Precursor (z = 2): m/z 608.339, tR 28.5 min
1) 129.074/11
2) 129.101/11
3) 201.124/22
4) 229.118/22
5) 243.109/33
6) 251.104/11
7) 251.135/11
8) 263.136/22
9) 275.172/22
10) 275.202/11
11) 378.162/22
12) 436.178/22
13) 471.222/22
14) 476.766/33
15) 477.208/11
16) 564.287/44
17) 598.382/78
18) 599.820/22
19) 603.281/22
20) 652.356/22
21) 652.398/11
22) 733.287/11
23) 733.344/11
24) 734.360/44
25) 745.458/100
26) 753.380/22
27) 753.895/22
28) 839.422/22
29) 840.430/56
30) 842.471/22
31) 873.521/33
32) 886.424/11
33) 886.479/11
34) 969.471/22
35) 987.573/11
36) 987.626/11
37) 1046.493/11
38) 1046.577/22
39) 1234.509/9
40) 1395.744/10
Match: DLNQFPLLGAK
Confidence: almost certain, 99%
Modifications: none; Formula: C56H90N14O16; Explained intensity: 36%; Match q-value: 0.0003; Order not shown by the fragments: D1-L2, P6-L8, G9-K11
Identified fragments:
129.101,y(1)-18
201.124,a(2)
229.118,b(2)
275.172,y(3)
471.222,b(4)
598.382,y(6)
599.820,parent-17^2+
745.458,y(7)
873.521,y(8)
987.573,y(9)

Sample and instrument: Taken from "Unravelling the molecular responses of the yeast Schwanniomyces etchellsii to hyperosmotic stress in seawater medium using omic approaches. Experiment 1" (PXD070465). Sample details: organism: Schwanniomyces etchellsii; strain: CECT 11406; material: yeast cells. The peptides come from proteins digested with trypsin. Mass spectrometer: TripleTOF 6600+.